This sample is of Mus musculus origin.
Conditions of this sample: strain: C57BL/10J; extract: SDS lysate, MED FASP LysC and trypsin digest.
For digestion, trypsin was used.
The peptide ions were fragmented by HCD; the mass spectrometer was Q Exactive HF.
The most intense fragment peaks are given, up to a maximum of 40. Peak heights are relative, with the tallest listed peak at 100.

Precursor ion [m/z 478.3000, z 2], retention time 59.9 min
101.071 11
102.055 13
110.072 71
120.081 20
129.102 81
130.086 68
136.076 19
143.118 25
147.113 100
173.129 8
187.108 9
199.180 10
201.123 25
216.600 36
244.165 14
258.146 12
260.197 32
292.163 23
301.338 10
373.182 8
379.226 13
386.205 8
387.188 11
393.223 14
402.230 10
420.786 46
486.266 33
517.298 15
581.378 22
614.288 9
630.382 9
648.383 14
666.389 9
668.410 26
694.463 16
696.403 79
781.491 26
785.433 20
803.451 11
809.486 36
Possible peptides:
  DTRIPLLK (99%)
Modifications: none
Monoisotopic mass: 954.5862 Da
Share of listed intensity explained: 55%
Bond coverage: 6 of 7
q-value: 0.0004
From protein: Lysophospholipase D GDPD1 (Gdpd1, Q9CRY7)
Location: 130-137
Taxon: Mus musculus
Observed mass: 954.585 Da
Labelled peaks:
129.102 → y1-18
130.086 → y1-17
147.113 → y1
260.197 → y2
292.163 → b5^2
373.182 → b3
420.786 → y7^2
486.266 → b4
668.410 → a6
696.403 → b6
781.491 → a7
809.486 → b7